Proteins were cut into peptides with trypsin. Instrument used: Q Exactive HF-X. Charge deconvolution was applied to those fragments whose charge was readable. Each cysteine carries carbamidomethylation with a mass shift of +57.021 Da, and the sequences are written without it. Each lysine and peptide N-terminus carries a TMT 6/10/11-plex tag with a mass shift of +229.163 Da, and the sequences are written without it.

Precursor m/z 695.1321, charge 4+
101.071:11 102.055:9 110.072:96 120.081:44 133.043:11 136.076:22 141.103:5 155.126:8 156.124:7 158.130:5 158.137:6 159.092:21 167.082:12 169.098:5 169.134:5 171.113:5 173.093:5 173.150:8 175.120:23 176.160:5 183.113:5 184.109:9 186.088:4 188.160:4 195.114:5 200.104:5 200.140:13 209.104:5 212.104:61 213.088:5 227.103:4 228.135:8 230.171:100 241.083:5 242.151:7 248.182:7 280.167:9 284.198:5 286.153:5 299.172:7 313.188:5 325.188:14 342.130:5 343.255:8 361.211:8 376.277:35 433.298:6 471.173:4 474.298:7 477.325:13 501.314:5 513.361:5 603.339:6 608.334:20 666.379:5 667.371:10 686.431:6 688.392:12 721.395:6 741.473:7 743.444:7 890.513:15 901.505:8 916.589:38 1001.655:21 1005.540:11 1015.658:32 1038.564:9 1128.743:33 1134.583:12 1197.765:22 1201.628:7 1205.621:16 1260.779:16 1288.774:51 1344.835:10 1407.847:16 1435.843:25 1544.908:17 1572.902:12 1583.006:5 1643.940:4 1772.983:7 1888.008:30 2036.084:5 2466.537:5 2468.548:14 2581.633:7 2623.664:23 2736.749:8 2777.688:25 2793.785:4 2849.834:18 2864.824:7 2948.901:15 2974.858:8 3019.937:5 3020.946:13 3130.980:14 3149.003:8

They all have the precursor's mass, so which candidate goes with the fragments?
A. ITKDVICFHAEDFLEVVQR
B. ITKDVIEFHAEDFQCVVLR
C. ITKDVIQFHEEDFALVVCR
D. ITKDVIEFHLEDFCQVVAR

Best fit: A
b and y ions matched: 17 for A, 5 for B, 5 for C and 5 for D.

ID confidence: 99%
Peak annotations: 175.12 = y1, 501.31 = y4, 743.44 = y6, 890.51 = y7, 1005.54 = y8, 1134.58 = y9, 1205.62 = y10, 343.26 = b1, 916.59 = b4, 1015.66 = b5, 1128.74 = b6, 1288.77 = b7, 1435.84 = b8, 1572.90 = b9, 1643.94 = b10, 1772.98 = b11, 1888.01 = b12, 286.15 = y2-NH3, 1260.78 = a7, 1407.85 = a8, 1544.91 = a9, 101.07 = Imm-Q, 102.06 = Imm-E, 110.07 = Imm-H, 120.08 = Imm-F, 133.04 = Imm-C(cam), 230.17 = intact tag